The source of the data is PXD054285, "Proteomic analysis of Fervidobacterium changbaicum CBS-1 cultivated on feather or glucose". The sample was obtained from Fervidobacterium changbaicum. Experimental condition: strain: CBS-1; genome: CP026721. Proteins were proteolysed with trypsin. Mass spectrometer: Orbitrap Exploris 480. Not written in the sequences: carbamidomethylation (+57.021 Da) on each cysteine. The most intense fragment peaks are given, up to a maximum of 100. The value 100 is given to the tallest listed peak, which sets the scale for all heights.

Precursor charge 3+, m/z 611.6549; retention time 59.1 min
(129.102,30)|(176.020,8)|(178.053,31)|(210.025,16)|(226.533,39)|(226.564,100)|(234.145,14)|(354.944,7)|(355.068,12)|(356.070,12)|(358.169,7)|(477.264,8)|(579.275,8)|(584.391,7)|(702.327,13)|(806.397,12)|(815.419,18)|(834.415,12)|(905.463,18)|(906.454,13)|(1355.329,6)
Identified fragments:
* 234.145 = y2 +SK
* 477.264 = y4 +KD
* 834.415 = y7 +EDI
* 905.463 = y8 +A
* 702.327 = b6
* 815.419 = b7 +L
* 129.102 = y1-H2O
Top hit: SKEDLELIAEDIKDSK, probability 0.90
Modifications: none
Formula: C78H133N19O31
Share of listed intensity explained: 29%
Bonds covered: 6 of 15
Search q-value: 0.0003
Protein match: Fibronectin type-III domain-containing protein (CBS1_06750, A0ABX5QSF4)
Protein's organism: Fervidobacterium changbaicum
Order taken from the database: S1-E6, E10-I12, K13-D14, S15-K16